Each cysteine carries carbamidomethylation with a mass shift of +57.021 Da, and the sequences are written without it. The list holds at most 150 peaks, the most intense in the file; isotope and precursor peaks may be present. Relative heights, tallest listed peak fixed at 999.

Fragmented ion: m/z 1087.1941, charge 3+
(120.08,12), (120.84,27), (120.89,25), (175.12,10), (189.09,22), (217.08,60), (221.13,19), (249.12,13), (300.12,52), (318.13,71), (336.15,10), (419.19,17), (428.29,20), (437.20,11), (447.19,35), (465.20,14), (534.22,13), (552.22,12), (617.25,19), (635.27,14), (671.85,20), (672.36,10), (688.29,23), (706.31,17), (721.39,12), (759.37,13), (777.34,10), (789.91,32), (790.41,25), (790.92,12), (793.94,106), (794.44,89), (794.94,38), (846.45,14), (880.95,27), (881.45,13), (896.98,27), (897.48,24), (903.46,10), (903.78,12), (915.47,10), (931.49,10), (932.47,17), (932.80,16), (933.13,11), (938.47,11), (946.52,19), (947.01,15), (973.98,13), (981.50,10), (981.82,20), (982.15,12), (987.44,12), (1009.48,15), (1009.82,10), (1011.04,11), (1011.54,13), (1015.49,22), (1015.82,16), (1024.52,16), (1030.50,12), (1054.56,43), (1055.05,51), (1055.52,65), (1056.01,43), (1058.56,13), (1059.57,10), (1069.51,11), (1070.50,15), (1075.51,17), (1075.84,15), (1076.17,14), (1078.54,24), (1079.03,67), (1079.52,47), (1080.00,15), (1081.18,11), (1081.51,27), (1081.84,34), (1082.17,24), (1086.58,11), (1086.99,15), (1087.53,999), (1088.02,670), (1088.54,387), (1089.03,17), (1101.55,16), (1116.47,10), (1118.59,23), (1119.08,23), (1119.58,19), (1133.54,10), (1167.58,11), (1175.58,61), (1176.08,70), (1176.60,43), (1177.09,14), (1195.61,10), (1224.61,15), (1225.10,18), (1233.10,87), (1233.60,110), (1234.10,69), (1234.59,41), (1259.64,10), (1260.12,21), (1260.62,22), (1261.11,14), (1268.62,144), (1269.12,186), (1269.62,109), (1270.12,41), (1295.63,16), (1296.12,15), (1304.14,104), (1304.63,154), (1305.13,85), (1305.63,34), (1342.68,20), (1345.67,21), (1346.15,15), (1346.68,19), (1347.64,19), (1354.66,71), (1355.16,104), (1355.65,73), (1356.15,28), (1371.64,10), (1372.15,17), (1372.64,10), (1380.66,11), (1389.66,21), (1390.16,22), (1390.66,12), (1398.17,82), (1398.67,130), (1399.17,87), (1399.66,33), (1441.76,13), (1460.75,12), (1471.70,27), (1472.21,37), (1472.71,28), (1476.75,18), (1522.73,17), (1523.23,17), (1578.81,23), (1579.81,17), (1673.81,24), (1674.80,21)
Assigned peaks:
  759.37 y_7
  915.47 y_8
  1101.55 y_10
  1342.68 y_12
  671.85 y_12^2
  1441.76 y_13
  721.39 y_13^2
  1578.81 y_14
  789.91 y_14^2
  846.45 y_15^2
  896.98 y_16^2
  946.52 y_17^2
  1011.04 y_18^2
  1054.56 y_19^2
  1118.59 y_20^2
  1175.58 y_21^2
  1233.10 y_22^2
  1268.62 y_23^2
  1304.14 y_24^2
  1354.66 y_25^2
  1398.17 y_26^2
  1471.70 y_27^2
  217.08 b_2
  318.13 b_3
  465.20 b_4
  552.22 b_5
  1080.00 b_20^2
  1224.61 y_22-NH3^2
  1259.64 y_23-H2O^2
  1260.12 y_23-NH3^2
  1295.63 y_24-NH3^2
  1345.67 y_25-H2O^2
  1346.15 y_25-NH3^2
  1389.66 y_26-NH3^2
  300.12 b_3-H2O
  447.19 b_4-H2O
  534.22 b_5-H2O
  635.27 b_6-H2O
  706.31 b_7-H2O
  777.34 b_8-H2O
  189.09 a_2
  437.20 a_4
  1081.18 p-H2O^3
  1081.51 p-NH3^3
  221.13 internal TF-CO
  249.12 internal TF
  336.15 internal TFS
  120.08 imm F
  672.36 y_12^2 13C
  790.41 y_14^2 13C
  790.92 y_14^2 13C2
  897.48 y_16^2 13C
  1011.54 y_18^2 13C
  1055.05 y_19^2 13C
  1081.84 p-NH3^3 13C
  1082.17 p-NH3^3 13C2
  1176.08 y_21^2 13C
  1225.10 y_22-NH3^2 13C
  1233.60 y_22^2 13C
  1234.10 y_22^2 13C2
  1260.62 y_23-NH3^2 13C
  1269.12 y_23^2 13C
  1269.62 y_23^2 13C2
  1270.12 y_23^2 13C3
  1296.12 y_24-NH3^2 13C
  1304.63 y_24^2 13C
  1305.13 y_24^2 13C2
  1305.63 y_24^2 13C3
  1355.16 y_25^2 13C
  1355.65 y_25^2 13C2
  1356.15 y_25^2 13C3
  1390.16 y_26-NH3^2 13C
  1390.66 y_26-NH3^2 13C2
  1398.67 y_26^2 13C
  1399.17 y_26^2 13C2
  1399.66 y_26^2 13C3
  1472.21 y_27^2 13C
  1472.71 y_27^2 13C2
  1579.81 y_14 13C
ID: SETFSTAADNQSEVTIHVLQGERPMAAQNK (99%)
Molecular formula: C136H219N41O50S; Precursor error: +0.9 ppm; Bonds covered: 20 of 29; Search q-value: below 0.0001; Observed mass: 3258.560 Da; Order not fixed by the main ion series: S1-E2, L19-Q20, G21-E22, P24-K30

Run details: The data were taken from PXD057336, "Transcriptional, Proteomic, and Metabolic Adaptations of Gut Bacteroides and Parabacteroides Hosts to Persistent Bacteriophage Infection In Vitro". The study asks how gut Bacteroides and Parabacteroides hosts adapt to persistent phage infection (crAss-like and other phages), allowing phage and host to coexist. Four phage-host pairs were serially co-cultured with phage, or without phage as controls, for 5 days in FAB medium, with 4 biological replicates each. Cell pellets and culture supernatants were collected at mid-log phase on day 5 for proteomics. The proteins had been digested by trypsin. For these measurements the instrument was Orbitrap Exploris 480 and fragmentation was done by HCD.